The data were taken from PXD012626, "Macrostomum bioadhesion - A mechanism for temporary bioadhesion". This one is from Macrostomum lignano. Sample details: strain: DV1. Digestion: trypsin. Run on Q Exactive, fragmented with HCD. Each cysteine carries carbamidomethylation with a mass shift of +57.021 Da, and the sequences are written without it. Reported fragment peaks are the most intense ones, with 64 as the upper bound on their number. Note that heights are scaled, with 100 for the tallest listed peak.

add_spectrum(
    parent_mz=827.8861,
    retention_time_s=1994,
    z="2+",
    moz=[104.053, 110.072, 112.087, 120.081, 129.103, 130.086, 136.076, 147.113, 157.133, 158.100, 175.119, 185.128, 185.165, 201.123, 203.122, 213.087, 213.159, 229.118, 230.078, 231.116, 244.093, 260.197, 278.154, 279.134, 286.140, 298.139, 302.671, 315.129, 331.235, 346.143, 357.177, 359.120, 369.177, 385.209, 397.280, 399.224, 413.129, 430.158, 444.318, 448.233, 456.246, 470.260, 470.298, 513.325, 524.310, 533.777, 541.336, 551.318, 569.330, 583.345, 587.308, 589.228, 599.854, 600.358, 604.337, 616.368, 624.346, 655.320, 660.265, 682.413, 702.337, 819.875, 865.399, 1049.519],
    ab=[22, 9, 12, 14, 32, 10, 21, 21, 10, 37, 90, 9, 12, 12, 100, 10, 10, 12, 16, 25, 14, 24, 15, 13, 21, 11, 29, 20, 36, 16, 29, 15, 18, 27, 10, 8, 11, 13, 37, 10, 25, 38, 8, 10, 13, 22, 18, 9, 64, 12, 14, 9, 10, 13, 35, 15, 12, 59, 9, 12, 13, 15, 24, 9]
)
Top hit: MVDNEAIYDICRR
Probability correct: 85%
Other contenders: MVDNEAIYDLCRR (10%)
Leucine and isoleucine cannot be told apart here.
Mods: only the fixed ones; Calculated monoisotopic mass: 1653.7603 Da; Precursor error: -1.6 ppm; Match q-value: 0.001
Fragment assignments (first sequence): immonium M (104.053) | immonium R-17 (112.087) | immonium Y (136.076) | y1 (175.119) | a2 (203.122) | b2 (231.116) | NEA internal (315.129) | b3 (346.143) | DNE internal (359.120) | DNEA internal (430.158) | y8(2+) (533.777) | y4-17 (587.308) | b5 (589.228) | y4 (604.337) | y10(2+) (655.320) | b6 (660.265) | y5-17 (702.337) | y6-17 (865.399) | y8-17 (1049.519)